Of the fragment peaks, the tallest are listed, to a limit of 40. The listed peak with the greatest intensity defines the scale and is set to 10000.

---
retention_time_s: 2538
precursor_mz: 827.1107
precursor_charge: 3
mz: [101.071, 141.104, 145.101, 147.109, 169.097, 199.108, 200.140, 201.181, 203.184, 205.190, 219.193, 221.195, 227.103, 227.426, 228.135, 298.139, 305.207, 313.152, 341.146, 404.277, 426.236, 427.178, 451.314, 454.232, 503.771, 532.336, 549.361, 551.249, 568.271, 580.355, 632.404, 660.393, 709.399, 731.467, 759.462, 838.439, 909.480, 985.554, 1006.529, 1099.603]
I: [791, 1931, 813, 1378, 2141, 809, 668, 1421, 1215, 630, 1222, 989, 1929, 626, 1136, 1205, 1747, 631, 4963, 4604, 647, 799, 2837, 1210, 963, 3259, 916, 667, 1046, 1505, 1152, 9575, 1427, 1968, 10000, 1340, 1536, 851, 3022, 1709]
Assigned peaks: 451.314 is y1 +K[+304.2054]; 580.355 is y2 +E; 709.399 is y3 +E; 838.439 is y4 +E; 909.480 is y5 +A; 1006.529 is y6 +P; 503.771 is y6^2; 404.277 is b1 +[+304.2054]-V; 532.336 is b2 +Q; 660.393 is b3 +Q; 759.462 is b4 +V; 985.554 is b6 +PE; 1099.603 is b7 +N; 632.404 is a3; 731.467 is a4; 169.097 is int(PA); 199.108 is int(PE-CO); 227.103 is int(PE); 298.139 is int(PAE); 341.146 is int(PEN); 427.178 is int(PAEE); 568.271 is int(PENIN); 101.071 is imm(Q)
Peptide call: [+304.2054]-VQQVPENINFPAEEEK[+304.2054]
Match probability: 0.99
Elemental formula: C96[13C]14H175N27[15N]2O35
Error: -4.6 ppm
Intensity explained: 77%
Bond coverage: 12 of 15
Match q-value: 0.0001
Observed mass: 2478.310 Da

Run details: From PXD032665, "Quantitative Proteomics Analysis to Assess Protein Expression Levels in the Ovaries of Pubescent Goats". Taxonomy: Capra hircus. Conditions of this sample: strain: Anhui white goat; material: ovary; itraq mix: prepubertal and pubertal ovaries. Proteins were subjected to digestion with trypsin. Measured on Q Exactive HF.